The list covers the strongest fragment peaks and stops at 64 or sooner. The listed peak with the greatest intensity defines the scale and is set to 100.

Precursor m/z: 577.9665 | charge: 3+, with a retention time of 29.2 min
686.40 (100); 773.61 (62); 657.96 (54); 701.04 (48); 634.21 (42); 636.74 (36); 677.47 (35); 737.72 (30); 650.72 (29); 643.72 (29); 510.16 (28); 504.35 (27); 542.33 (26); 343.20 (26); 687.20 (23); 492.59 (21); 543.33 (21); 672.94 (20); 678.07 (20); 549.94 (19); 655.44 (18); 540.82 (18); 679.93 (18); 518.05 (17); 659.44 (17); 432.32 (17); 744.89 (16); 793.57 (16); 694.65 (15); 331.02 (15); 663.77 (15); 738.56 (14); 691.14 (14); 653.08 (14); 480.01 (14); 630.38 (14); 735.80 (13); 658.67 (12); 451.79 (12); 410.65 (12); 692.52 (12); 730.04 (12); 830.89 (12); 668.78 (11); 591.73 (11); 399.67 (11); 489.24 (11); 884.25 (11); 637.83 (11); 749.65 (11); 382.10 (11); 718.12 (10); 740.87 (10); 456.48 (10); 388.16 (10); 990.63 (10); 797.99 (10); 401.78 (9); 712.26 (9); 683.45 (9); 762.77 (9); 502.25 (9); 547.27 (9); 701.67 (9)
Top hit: ADSSPVKAGVE[Carbamidomethyl]TTTPSK
Probability: 0.45
Close rivals: ADSSPVK[Carbamidomethyl]AGVETTTPSK (0.35)
Localization is not certain.
Protein: IgL2 (IGLC2, A0A4E9FSP6)
Location: 30-46
Species: Mus musculus
Measured neutral mass: 1730.878 Da
Explained peaks for the leading candidate:
686.40 (100) (y13 2+); 773.61 (62) (y15 2+); 657.96 (54) (unassigned); 701.04 (48) (unassigned); 634.21 (42) (y6); 636.74 (36) (unassigned); 677.47 (35) (unassigned); 737.72 (30) (unassigned); 650.72 (29) (unassigned); 643.72 (29) (unassigned); 510.16 (28) (unassigned); 504.35 (27) (unassigned); 542.33 (26) (unassigned); 343.20 (26) (b7 2+ or b4-H2O); 687.20 (23) (unassigned); 492.59 (21) (unassigned); 543.33 (21) (unassigned); 672.94 (20) (unassigned); 678.07 (20) (unassigned); 549.94 (19) (b11 2+); 655.44 (18) (unassigned); 540.82 (18) (unassigned); 679.93 (18) (unassigned); 518.05 (17) (unassigned); 659.44 (17) (unassigned); 432.32 (17) (y4); 744.89 (16) (unassigned); 793.57 (16) (b16 2+); 694.65 (15) (unassigned); 331.02 (15) (y3); 663.77 (15) (unassigned); 738.56 (14) (unassigned); 691.14 (14) (unassigned); 653.08 (14) (unassigned); 480.01 (14) (unassigned); 630.38 (14) (unassigned); 735.80 (13) (unassigned); 658.67 (12) (unassigned); 451.79 (12) (unassigned); 410.65 (12) (unassigned); 692.52 (12) (unassigned); 730.04 (12) (y14 2+); 830.89 (12) (y16 2+); 668.78 (11) (unassigned); 591.73 (11) (unassigned); 399.67 (11) (unassigned); 489.24 (11) (unassigned); 884.25 (11) (unassigned); 637.83 (11) (unassigned); 749.65 (11) (unassigned); 382.10 (11) (unassigned); 718.12 (10) (unassigned); 740.87 (10) (unassigned); 456.48 (10) (unassigned); 388.16 (10) (unassigned); 990.63 (10) (unassigned); 797.99 (10) (unassigned); 401.78 (9) (unassigned); 712.26 (9) (unassigned); 683.45 (9) (unassigned); 762.77 (9) (unassigned); 502.25 (9) (unassigned); 547.27 (9) (unassigned); 701.67 (9) (b14 2+)

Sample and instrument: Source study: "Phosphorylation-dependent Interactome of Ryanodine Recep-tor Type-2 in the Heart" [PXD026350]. The sample analysed here came from Mus musculus. Conditions of this sample: material: heart ventricle lysate. The proteins underwent trypsin digestion. Acquisition: CID on LTQ Orbitrap Discovery. Fragments were measured at unit resolution, so match them within 0.5 m/z.